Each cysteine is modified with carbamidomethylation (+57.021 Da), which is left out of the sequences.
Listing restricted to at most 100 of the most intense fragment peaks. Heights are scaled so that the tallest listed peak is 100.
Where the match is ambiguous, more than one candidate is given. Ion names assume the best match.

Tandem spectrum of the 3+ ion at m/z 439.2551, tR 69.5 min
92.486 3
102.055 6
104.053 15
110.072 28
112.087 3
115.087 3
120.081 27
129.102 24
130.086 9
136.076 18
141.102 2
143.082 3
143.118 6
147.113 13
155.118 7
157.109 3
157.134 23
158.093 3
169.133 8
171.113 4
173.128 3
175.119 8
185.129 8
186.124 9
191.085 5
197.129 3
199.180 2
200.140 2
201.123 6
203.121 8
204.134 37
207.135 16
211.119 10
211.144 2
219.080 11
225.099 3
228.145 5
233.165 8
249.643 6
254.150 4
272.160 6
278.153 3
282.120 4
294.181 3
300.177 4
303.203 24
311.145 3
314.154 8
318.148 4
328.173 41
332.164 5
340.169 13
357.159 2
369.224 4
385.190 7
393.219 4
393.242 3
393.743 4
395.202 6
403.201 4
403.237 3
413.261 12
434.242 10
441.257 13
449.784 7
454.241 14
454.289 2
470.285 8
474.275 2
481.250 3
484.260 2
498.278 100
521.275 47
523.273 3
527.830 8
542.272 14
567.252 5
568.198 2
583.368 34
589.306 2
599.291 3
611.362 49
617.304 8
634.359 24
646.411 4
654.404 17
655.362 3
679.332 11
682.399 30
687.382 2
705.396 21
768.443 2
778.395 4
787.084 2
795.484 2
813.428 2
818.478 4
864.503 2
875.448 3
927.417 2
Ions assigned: 147.113 [y(1)+ +K], 204.134 [y(2)+ +G], 303.203 [y(3)+ +V], 434.242 [y(4)+ +M], 521.275 [y(5)+ +S], 634.359 [y(6)+ +L], 705.396 [y(7)+ +A], 818.478 [y(8)+ +L], 328.173 [b(3)+ +RGN], 441.257 [b(4)+ +I], 498.278 [b(5)+ +G], 249.643 [b(5)++], 611.362 [b(6)+ +L], 682.399 [b(7)+ +A], 795.484 [b(8)+ +L], 129.102 [y(1)-H2O+], 130.086 [y(1)-NH3+], 186.124 [y(2)-H2O+], 687.382 [y(7)-H2O+], 311.145 [b(3)-NH3+], 481.250 [b(5)-NH3+], 864.503 [b(9)-H2O+], 300.177 [a(3)+], 413.261 [a(4)+], 470.285 [a(5)+], 583.368 [a(6)+], 654.404 [a(7)+], 143.118 [int. IG-CO], 157.134 [int. LA-CO], 171.113 [int. IG], 173.128 [int. LS-CO], 185.129 [int. LA], 191.085 [int. SM-CO], 201.123 [int. LS], 219.080 [int. SM], 254.150 [int. ALS-H2O], 272.160 [int. ALS], 314.154 [int. LSM-H2O], 318.148 [int. SMV], 332.164 [int. LSM], 403.201 [int. ALSM], 104.053 [M immonium], 112.087 [R-NH3 immonium]
Peptide call: RGNIGLALSMVGK [99%]
Precursor mass error: -0.5 ppm
Share of listed intensity explained: 66%
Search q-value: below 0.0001
From protein: Complex I assembly factor ACAD9, mitochondrial (acad9, A0A8C4E509)
Position in protein: 473-485

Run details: Taxon: Dicentrarchus labrax. Sample conditions: material: liver; time: 85 days of feeding. Protease used: trypsin. Spectra from Q Exactive.